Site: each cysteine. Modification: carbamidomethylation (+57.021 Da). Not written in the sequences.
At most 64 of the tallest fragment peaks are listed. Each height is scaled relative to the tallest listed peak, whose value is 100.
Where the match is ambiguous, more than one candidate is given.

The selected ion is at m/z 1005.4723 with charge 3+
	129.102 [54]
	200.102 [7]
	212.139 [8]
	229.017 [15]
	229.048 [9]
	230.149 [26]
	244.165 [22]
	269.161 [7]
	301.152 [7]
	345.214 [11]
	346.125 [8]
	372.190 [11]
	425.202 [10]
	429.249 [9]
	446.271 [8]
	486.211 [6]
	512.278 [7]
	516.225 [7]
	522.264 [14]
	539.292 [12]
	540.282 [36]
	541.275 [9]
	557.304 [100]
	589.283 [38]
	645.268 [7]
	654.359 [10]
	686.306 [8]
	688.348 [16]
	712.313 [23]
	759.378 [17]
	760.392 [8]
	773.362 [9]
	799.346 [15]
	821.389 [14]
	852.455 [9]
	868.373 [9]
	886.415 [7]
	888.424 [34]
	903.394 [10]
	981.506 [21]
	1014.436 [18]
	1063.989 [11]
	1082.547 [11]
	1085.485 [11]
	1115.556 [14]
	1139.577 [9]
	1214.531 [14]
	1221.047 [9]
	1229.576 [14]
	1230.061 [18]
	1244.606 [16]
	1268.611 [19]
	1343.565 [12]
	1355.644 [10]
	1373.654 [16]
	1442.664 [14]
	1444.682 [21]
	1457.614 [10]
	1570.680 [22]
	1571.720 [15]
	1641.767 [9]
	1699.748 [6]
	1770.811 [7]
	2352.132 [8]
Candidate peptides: no peptide assigned
Neutral mass: 3013.395 Da

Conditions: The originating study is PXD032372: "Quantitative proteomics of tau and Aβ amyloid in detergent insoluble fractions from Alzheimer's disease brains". Species: Homo sapiens. The sample: material: frontal cortex; clinical group: Alzheimer's disease. The digest was prepared with Lys-N. Spectra were recorded on Orbitrap Eclipse using HCD fragmentation.